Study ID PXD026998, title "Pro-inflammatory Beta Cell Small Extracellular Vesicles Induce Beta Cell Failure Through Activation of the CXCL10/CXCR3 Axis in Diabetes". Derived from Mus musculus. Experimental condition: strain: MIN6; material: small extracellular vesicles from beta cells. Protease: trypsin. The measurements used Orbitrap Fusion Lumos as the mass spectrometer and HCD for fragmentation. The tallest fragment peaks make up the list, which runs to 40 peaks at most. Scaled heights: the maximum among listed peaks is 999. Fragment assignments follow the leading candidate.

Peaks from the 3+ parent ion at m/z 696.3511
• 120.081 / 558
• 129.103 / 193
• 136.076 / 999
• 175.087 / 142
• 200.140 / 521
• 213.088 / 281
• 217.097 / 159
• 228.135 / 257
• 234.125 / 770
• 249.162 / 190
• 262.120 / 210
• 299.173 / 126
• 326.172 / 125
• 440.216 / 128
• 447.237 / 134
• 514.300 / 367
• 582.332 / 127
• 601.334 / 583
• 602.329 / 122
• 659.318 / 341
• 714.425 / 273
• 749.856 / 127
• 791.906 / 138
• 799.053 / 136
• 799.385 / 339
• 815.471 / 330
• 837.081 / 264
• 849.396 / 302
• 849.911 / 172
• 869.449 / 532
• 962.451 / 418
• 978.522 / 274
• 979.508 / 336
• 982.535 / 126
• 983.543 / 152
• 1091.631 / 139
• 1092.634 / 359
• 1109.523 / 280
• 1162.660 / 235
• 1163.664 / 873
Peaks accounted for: [(514.300, "y5"), (601.334, "y6 +S"), (714.425, "y7 +L"), (815.471, "y8 +T"), (978.522, "y9 +Y"), (962.451, "b8"), (1109.523, "b9 +F"), (129.103, "y1-H2O"), (120.081, "immonium F"), (136.076, "immonium Y")]
Possible identities: {"DKPTYDEIFYTLSPVNGK": "probable, 90%"}
Mods: none; Formula: C96H143N21O31; Precursor mass error: +2.7 ppm; Explained intensity: 35%; Backbone bonds with an ion: 6 of 17